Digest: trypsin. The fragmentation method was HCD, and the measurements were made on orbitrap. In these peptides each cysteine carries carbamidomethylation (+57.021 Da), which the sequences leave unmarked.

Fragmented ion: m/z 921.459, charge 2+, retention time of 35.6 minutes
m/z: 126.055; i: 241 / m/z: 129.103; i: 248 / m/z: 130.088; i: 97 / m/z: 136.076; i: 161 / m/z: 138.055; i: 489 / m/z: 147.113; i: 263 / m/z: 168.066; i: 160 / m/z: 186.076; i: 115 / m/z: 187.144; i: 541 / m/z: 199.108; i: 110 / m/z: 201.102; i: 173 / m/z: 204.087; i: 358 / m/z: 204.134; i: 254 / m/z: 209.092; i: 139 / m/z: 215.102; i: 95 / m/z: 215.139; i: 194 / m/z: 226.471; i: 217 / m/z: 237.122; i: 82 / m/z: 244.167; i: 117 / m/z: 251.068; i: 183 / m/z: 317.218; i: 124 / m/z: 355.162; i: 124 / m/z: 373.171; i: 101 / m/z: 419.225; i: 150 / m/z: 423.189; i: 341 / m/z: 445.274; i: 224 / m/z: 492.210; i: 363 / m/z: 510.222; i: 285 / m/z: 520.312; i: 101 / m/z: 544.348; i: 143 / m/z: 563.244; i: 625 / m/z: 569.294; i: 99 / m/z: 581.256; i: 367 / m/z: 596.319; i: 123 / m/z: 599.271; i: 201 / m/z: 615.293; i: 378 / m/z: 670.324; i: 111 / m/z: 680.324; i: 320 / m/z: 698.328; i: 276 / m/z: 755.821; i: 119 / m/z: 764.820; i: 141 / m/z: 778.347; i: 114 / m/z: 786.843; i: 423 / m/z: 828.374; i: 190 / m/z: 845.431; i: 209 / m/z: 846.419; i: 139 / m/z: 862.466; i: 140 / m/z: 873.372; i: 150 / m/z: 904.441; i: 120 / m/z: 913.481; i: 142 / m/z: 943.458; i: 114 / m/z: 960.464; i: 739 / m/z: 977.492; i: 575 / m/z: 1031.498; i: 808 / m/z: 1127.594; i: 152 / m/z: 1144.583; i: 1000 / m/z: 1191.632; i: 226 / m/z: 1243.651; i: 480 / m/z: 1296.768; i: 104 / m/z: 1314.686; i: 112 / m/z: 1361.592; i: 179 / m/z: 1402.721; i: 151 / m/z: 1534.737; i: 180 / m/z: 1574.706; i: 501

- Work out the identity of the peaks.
  147.113 = y1, 204.134 = y2, 317.218 = y3, 445.274 = y4, 544.348 = y5, 845.431 = y8, 960.464 = y9, 1031.498 = y10, 1144.583 = y11, 1243.651 = y12, 1314.686 = y13, 599.271 = b6, 698.328 = b7, 129.103 = y1-H2O, 130.088 = y1-NH3, 209.092 = b2-H2O, 423.189 = b4-H2O, 510.222 = b5-H2O, 581.256 = b6-H2O, 680.324 = b7-H2O, 199.108 = a2, 215.102 = VD internal, 373.171 = VDSA internal, 569.294 = PVDSAV internal

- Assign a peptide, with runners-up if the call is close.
  EPVDSAVLAN[Deamidated]GDEVQIGK
Assignment confidence: 90%

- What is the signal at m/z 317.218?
  The peak at m/z 317.218 comes from y3, that is, the last 3 residues (IGK), charge 1+.

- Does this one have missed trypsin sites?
  It has none.

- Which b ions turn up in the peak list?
  b6 and b7.